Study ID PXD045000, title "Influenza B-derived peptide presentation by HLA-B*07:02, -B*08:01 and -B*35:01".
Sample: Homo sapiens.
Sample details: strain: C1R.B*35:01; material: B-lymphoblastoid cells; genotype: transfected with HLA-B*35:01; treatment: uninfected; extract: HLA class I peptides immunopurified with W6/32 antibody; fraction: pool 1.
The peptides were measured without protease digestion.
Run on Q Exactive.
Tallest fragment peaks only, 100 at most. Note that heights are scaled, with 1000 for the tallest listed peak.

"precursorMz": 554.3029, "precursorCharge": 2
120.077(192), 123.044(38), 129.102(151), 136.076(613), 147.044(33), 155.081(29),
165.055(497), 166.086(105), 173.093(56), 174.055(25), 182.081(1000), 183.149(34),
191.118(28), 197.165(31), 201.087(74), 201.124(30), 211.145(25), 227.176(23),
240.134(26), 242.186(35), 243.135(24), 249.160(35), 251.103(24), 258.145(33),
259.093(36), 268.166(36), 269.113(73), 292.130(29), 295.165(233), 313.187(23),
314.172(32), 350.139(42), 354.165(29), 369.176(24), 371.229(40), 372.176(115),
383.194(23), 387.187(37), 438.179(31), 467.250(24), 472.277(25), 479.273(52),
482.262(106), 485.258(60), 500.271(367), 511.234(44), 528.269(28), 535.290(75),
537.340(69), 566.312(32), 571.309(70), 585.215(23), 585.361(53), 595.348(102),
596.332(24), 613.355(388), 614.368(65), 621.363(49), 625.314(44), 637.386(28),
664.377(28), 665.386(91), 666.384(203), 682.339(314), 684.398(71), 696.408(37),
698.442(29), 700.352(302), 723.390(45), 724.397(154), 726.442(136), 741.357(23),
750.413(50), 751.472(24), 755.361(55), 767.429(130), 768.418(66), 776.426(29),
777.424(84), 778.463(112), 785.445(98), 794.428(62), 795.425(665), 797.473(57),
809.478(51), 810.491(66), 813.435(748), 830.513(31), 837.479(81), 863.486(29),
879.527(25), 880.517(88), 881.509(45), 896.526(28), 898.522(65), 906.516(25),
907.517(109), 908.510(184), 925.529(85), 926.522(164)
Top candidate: EAIKEELLY - 50% or KEELIEALY - 45%
Different peptides fit this precursor.
Observed mass: 1106.591 Da
Labelled peaks (top candidate): 182.081: y1 | 295.165: y2 | 794.428: y6 | 907.517: y7 | 201.087: b2 | 314.172: b3 | 571.309: b5 | 700.352: b6 | 813.435: b7 | 926.522: b8 | 776.426: y6-H2O | 682.339: b6-H2O | 795.425: b7-H2O | 908.510: b8-H2O | 173.093: a2 | 785.445: a7 | 898.522: a8 | 227.176: internal LL | 240.134: internal KE-H2O | 242.186: internal IK | 243.135: internal EL | 258.145: internal KE | 259.093: internal EE | 354.165: internal EEL-H2O | 369.176: internal KEE-H2O | 371.229: internal IKE | 372.176: internal EEL | 387.187: internal KEE | 485.258: internal EELL | 500.271: internal IKEE | 136.076: Y immonium